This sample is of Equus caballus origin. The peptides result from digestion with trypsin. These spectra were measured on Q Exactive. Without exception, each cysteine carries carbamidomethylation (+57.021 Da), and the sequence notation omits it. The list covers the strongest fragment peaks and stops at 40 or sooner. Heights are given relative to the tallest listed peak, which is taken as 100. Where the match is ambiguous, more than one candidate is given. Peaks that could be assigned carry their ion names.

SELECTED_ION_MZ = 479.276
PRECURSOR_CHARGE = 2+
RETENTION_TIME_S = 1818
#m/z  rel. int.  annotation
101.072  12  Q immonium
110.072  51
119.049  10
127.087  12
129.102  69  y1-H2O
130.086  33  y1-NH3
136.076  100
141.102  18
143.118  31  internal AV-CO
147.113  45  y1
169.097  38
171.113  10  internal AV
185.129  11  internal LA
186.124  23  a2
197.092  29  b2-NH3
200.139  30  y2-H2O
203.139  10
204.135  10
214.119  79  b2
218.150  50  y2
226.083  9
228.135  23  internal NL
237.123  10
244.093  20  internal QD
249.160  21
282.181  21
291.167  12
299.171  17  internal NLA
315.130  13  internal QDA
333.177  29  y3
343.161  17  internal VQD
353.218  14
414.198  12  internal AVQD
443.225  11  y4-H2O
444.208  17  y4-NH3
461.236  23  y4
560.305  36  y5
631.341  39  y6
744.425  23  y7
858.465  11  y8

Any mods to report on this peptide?
No, there is none to report.

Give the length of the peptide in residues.
Peptide length = 9 residues.

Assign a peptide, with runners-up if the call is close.
1. VNLAVQDAK [very likely]